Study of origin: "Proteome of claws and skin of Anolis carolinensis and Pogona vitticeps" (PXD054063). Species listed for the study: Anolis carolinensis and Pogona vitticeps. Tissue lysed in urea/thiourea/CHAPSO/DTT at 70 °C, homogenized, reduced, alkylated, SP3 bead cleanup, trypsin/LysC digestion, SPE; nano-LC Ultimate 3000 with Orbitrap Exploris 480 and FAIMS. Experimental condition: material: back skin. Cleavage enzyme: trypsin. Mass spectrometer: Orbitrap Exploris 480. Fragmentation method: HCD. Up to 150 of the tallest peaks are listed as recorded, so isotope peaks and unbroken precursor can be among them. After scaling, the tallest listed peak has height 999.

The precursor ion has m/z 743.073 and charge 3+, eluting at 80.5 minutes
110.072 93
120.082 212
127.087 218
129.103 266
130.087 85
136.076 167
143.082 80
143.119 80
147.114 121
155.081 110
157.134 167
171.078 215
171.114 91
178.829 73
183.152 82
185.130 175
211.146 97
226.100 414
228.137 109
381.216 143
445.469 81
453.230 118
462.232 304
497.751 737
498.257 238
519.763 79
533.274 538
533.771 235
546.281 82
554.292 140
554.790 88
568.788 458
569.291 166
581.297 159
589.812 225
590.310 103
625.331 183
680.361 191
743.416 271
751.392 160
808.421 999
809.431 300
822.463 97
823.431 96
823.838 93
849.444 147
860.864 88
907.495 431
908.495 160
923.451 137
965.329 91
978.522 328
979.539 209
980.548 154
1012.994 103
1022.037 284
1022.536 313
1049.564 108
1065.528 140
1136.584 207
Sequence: LAPLNRDPTEAAAVGAVEASFK
Match probability: 0.90
PTMs: none
Chemical formula: C98H159N27O32
Matched intensity: 47%
Precursor neutral mass: 2226.197 Da
Order not fixed by the main ion series: L1-A2, P3-T9, E18-A19, S20-F21
Explained peaks: Imm-F 120.082, y1-18 129.103, y1-17 130.087, internal-AA 143.082, internal-AV-28 143.119, y1 147.114, a2 157.134, internal-AV 171.114, b2 185.130, internal-PL 211.146, y3 381.216, b10(2+) 554.292, b10(2+) M+1 554.790, y5 581.297, b11(2+) 589.812, b11(2+) M+1 590.310, b12(2+) 625.331, y6 680.361, y7 751.392, y8 808.421, y8 M+1 809.431, y9 907.495, y9 M+1 908.495, b9 978.522, y20(2+) 1022.037, y20(2+) M+1 1022.536, y11 1049.564